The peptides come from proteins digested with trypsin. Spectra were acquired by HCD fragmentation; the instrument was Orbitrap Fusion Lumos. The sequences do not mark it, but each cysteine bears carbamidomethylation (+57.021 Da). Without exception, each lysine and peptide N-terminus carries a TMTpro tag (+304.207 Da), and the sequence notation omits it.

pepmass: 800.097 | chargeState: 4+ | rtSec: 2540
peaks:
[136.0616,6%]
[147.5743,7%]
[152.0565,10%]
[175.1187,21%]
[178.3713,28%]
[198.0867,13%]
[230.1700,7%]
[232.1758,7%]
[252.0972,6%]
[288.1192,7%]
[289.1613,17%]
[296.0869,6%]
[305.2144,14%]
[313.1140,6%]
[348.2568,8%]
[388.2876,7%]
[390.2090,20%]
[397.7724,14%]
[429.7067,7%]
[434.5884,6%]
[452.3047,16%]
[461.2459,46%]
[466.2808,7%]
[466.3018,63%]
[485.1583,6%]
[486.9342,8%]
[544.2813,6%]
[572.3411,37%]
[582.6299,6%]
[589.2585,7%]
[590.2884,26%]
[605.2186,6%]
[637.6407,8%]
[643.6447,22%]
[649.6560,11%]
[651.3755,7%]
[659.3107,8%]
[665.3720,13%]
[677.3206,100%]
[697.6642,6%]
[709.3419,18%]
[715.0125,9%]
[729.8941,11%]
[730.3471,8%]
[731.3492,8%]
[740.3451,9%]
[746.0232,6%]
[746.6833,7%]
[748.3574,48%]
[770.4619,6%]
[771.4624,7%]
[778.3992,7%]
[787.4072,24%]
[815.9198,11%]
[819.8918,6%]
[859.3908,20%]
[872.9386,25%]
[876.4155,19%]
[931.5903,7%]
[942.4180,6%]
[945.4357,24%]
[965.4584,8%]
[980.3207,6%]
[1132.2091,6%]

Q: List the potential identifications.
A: GKHPDGEEDGNS[Phospho]DQS[Phospho]QASEATGGR
Assignment confidence: firm

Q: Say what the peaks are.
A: y1 at 175.1187 | y3 at 289.1613 | y4 at 390.2090 | y5 at 461.2459 | y6 at 590.2884 | y7 at 677.3206 | y8 at 748.3574 | y9 at 876.4155 | b2²⁺ at 397.7724 | b3 at 931.5903 | b3²⁺ at 466.3018 | b5²⁺ at 572.3411 | b7²⁺ at 665.3720 | b8²⁺ at 729.8941 | b8³⁺ at 486.9342 | b9²⁺ at 787.4072 | b10²⁺ at 815.9198 | b10³⁺ at 544.2813 | b11²⁺ at 872.9386 | y7-H2O at 659.3107 | y8-H2O at 730.3471 | y9-NH3 at 859.3908 | y9-H2O²⁺ at 429.7067 | y10-H3PO4 at 945.4357 | b9-H2O²⁺ at 778.3992 | internal ASE at 288.1192 | intact tag at 305.2144

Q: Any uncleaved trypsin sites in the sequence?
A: 1 (after K2).